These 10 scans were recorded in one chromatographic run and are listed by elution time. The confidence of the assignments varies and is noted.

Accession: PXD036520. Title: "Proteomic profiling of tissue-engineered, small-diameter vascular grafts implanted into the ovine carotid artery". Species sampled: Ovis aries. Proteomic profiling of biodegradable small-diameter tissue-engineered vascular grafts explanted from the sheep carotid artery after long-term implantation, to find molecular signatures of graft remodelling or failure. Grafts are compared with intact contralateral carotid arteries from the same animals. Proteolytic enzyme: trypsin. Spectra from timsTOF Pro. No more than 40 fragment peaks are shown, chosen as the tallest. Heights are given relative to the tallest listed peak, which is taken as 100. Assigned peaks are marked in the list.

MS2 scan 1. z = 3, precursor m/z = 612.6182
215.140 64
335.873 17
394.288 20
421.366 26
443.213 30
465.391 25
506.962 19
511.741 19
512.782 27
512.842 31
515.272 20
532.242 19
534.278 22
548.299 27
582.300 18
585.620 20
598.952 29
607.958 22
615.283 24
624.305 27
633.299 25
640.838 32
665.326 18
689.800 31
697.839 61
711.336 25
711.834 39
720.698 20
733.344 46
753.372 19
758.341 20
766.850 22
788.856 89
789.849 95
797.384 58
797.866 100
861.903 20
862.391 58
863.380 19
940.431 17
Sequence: MSC[Carbamidomethyl]RGHLRFQGWTEA [20%] / LEEAEKAADESERGMK[Carbamyl] [15%] / [Carbamyl]-LEEAEKAADESERGMK [10%]

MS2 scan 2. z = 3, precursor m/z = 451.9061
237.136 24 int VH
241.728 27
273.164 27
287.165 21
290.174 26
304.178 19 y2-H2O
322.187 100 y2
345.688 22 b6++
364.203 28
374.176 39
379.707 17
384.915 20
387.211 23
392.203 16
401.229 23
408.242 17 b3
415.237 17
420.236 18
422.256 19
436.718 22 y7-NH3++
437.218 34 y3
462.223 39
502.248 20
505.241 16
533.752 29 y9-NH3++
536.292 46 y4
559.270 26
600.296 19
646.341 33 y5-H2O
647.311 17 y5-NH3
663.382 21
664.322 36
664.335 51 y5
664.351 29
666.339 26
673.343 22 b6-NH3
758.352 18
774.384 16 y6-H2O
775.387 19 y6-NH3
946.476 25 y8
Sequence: K[Carbamyl]VHGPQQVDFR [70%] / [Carbamyl]-KVHGPQQVDFR [15%]
Localization is not certain.

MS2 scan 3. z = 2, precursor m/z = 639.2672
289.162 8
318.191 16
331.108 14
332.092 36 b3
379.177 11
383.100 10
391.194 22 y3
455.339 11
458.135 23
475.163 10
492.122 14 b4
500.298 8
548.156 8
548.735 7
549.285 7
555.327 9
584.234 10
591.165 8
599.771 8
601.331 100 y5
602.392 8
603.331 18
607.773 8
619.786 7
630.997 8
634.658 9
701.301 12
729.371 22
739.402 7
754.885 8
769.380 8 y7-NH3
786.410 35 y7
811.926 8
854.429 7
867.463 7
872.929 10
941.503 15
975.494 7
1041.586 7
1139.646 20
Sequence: C[Pyro-carbamidomethyl]STC[Carbamidomethyl]GQPITDR [40%]

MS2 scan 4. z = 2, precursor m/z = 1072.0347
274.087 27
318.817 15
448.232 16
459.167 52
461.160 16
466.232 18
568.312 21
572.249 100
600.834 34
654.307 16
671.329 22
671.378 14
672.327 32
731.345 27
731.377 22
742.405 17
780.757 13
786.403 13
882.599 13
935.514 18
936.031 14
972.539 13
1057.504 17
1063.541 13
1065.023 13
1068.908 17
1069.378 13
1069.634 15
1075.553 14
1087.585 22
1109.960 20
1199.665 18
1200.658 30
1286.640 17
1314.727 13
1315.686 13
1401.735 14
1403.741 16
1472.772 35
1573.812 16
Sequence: no reliable match

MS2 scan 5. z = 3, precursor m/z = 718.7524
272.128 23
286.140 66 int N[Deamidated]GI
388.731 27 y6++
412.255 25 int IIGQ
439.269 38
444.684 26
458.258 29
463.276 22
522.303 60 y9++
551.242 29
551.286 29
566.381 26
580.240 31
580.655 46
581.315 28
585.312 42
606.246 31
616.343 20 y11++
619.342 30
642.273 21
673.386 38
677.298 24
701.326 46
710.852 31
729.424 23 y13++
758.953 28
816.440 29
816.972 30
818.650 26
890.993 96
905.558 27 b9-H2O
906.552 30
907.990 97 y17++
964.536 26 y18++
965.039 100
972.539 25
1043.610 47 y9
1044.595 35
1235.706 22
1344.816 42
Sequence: LIIGQN[Deamidated]GILSTPAVSC[Carbamidomethyl]IIRK [70%] / LIIGQ[Deamidated]NGILSTPAVSC[Carbamidomethyl]IIRK [5%]
Localization is not certain.

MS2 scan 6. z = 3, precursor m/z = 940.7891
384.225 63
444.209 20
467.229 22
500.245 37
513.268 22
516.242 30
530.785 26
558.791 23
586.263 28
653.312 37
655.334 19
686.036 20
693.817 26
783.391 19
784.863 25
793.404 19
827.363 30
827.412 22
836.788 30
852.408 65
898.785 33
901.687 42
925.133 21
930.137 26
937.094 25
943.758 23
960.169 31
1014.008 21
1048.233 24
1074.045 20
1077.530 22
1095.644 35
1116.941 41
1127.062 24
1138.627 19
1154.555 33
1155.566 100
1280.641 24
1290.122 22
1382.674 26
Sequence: unassigned

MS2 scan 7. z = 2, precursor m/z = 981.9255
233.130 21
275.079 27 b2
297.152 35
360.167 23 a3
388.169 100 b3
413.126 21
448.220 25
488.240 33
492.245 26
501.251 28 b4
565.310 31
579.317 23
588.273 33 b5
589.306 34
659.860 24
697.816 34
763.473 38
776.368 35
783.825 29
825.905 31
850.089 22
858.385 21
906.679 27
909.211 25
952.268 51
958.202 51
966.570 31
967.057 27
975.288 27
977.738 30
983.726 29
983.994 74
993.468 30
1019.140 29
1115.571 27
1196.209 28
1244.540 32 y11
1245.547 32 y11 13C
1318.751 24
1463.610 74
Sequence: [Carbamyl]-AC[Carbamidomethyl]LISMGYNMGEAEFAR [30%]

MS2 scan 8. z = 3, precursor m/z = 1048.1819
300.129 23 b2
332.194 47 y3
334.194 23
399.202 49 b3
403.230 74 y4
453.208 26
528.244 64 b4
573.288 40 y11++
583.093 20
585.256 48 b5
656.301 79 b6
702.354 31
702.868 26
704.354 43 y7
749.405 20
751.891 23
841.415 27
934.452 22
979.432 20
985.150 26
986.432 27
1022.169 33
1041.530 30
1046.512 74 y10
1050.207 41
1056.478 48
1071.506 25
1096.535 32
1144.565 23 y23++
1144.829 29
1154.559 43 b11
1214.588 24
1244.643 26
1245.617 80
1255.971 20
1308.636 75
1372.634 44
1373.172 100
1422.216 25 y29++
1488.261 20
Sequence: [Carbamyl]-QQVEGAAQEAVTSAGTAVQQVVDQATEAGQK [40%]

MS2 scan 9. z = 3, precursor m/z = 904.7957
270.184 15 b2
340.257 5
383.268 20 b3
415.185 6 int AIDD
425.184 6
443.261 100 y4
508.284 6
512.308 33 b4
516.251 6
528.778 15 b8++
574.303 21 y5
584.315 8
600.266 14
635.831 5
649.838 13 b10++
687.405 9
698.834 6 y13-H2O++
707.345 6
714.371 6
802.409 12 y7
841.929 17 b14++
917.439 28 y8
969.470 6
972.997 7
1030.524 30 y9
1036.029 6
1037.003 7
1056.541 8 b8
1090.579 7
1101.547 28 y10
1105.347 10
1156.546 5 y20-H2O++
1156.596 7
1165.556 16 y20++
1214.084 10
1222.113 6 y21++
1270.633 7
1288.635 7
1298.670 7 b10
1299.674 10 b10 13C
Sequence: [Carbamyl]-LLIEMEQRLEQGQAIDDLMPAQK [85%]
Formula: C115H194N32O39S2
Bond coverage: 11 of 22

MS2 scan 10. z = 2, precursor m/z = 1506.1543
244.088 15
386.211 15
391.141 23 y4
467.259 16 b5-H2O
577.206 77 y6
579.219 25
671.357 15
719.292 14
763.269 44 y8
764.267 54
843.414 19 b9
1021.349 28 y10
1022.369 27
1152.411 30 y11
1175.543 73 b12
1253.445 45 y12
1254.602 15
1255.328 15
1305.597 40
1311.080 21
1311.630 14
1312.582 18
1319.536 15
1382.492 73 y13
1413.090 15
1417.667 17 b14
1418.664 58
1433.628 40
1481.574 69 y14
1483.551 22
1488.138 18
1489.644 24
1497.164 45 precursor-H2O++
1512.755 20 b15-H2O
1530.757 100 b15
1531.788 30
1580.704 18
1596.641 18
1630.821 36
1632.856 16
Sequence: AVNSLGEATC[Carbamidomethyl]TAELIVETMEEGEGEGGEE [90%]
Formula: C121H195N31O54S2
Bond coverage: 11 of 28